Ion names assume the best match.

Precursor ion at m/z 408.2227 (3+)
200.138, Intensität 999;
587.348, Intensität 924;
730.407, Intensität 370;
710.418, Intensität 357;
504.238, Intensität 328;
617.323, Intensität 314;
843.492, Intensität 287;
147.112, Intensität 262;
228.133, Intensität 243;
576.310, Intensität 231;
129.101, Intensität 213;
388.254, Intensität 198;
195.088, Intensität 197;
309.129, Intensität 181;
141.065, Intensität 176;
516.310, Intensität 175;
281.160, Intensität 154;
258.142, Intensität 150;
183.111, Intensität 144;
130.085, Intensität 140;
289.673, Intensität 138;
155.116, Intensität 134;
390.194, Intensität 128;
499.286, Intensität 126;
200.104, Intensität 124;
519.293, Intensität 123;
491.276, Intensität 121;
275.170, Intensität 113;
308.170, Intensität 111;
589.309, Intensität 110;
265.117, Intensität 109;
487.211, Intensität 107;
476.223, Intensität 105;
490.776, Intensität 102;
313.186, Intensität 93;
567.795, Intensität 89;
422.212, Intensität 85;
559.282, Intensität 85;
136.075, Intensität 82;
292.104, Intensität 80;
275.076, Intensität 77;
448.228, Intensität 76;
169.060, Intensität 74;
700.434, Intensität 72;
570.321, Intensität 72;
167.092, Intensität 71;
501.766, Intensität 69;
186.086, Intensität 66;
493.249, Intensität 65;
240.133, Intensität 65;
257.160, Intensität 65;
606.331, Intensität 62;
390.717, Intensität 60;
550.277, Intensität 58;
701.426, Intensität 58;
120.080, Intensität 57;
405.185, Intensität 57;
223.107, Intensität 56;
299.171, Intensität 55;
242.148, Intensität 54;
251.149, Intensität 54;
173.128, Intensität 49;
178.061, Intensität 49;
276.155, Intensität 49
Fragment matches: y1-H2O = 129.101; y1-NH3 = 130.085; y1 = 147.112; b2-NH3 = 169.060; b2 = 186.086; y2-H2O = 258.142; y2 = 276.155; GHL internal = 308.170; NGH internal = 309.129; y3 = 390.194; NGHL internal = 422.212; b5-NH3 = 476.223; y4-NH3 = 487.211; y8(2+) = 490.776; y8(2+) isotope = 491.276; b5 = 493.249; y4 = 504.238; y9(2+) = 519.293; y10-NH3(2+) = 567.795; y10(2+) = 576.310; b6-NH3 = 589.309; b6 = 606.331; y5 = 617.323; y6 = 730.407; y7 = 843.492
Best candidate: ANGHLLLNNEK
Posterior probability: 0.99
Runners-up: -
PTMs: none
Elemental formula: C52H87N17O17
Bonds covered: 10 of 10
Source protein: Leucine--tRNA ligase (lars-1, Q09996)
Taxon: Caenorhabditis elegans
Precursor neutral mass: 1221.646 Da
Stretches of unproven order: none

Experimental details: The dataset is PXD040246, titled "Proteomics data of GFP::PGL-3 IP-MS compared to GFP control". Sampled organism(s): Caenorhabditis elegans. Experimental condition: material: embryos; treatment: heat stress (26 °C); extract: GFP-Trap immunoprecipitation. Enzyme used for proteolysis: trypsin. MS instrument: Orbitrap Exploris 480 | fragmentation: HCD.